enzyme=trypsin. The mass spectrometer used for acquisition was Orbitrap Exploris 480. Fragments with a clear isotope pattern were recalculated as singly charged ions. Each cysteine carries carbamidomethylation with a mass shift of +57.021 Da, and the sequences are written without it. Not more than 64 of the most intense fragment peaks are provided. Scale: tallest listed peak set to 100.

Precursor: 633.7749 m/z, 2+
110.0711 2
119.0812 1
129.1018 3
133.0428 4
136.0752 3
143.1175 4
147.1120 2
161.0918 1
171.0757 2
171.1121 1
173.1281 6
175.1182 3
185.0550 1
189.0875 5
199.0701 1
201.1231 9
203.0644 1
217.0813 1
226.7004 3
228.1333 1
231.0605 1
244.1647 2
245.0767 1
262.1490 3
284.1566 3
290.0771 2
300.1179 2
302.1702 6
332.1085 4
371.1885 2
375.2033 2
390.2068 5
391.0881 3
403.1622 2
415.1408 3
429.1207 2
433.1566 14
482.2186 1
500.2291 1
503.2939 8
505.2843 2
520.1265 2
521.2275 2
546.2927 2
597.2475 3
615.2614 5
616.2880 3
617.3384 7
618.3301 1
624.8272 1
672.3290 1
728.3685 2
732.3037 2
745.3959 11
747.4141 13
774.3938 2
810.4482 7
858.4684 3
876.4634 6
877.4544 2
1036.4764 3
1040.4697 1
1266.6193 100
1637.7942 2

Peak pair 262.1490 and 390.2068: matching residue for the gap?
The gap is 128.0578, which matches glutamine (Q), residue mass 128.0586.

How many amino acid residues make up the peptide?
Residue count: 10.

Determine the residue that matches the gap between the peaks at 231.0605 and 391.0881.
The gap is 160.0276, which matches cysteine (C) with carbamidomethylation, residue mass 160.0306.

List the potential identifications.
{"DDCELMLQSR": 0.99}

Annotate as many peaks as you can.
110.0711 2 unassigned
119.0812 1 unassigned
129.1018 3 unassigned
133.0428 4 Imm-C(cam)
136.0752 3 unassigned
143.1175 4 unassigned
147.1120 2 unassigned
161.0918 1 unassigned
171.0757 2 unassigned
171.1121 1 unassigned
173.1281 6 unassigned
175.1182 3 y(1)
185.0550 1 unassigned
189.0875 5 unassigned
199.0701 1 unassigned
201.1231 9 unassigned
203.0644 1 a(2)
217.0813 1 unassigned
226.7004 3 unassigned
228.1333 1 unassigned
231.0605 1 b(2)
244.1647 2 unassigned
245.0767 1 unassigned
262.1490 3 y(2)
284.1566 3 unassigned
290.0771 2 unassigned
300.1179 2 unassigned
302.1702 6 unassigned
332.1085 4 unassigned
371.1885 2 unassigned
375.2033 2 unassigned
390.2068 5 y(3)
391.0881 3 b(3)
403.1622 2 unassigned
415.1408 3 unassigned
429.1207 2 unassigned
433.1566 14 unassigned
482.2186 1 unassigned
500.2291 1 unassigned
503.2939 8 y(4)
505.2843 2 unassigned
520.1265 2 b(4)
521.2275 2 unassigned
546.2927 2 unassigned
597.2475 3 unassigned
615.2614 5 unassigned
616.2880 3 unassigned
617.3384 7 unassigned
618.3301 1 unassigned
624.8272 1 unassigned
672.3290 1 unassigned
728.3685 2 unassigned
732.3037 2 unassigned
745.3959 11 unassigned
747.4141 13 y(6)
774.3938 2 unassigned
810.4482 7 unassigned
858.4684 3 unassigned
876.4634 6 y(7)
877.4544 2 unassigned
1036.4764 3 y(8)
1040.4697 1 unassigned
1266.6193 100 unassigned
1637.7942 2 unassigned

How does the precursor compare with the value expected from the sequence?
theoretical_mz=633.7763; error=-2.2 ppm.